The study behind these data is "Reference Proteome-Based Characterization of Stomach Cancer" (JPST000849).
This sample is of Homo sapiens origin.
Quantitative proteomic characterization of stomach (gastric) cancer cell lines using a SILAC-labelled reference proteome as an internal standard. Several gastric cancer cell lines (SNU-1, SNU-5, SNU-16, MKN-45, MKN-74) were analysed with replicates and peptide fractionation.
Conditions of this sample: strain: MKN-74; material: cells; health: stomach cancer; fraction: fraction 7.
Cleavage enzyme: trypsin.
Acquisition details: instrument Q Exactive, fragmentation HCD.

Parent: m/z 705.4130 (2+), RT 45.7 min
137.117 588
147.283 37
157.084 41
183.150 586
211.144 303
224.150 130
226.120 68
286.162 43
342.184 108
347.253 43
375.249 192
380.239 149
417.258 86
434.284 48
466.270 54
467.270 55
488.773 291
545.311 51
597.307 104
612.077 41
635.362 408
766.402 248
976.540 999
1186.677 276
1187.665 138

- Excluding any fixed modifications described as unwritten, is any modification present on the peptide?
  Yep: a heavy SILAC label on K2 and a heavy SILAC label on K13.

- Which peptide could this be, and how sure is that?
  SK[+8.0142]PIPIMPASPQK[+8.0142]
ID confidence: 0.99

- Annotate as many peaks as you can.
  976.54 -> y9, 137.12 -> y1-H2O, 183.15 -> int PI-CO, 635.36 -> y6, 211.14 -> int PI, 488.77 -> y9²⁺, 1186.68 -> y11, 766.40 -> y7, 380.24 -> y3, 224.15 -> b2, 342.18 -> int PIM, 597.31 -> int PIMPAS, 417.26 -> b4-NH3, 226.12 -> int PQ, 467.27 -> y4, 545.31 -> y10²⁺, 434.28 -> b4, 347.25 -> int K[+8.0142]PI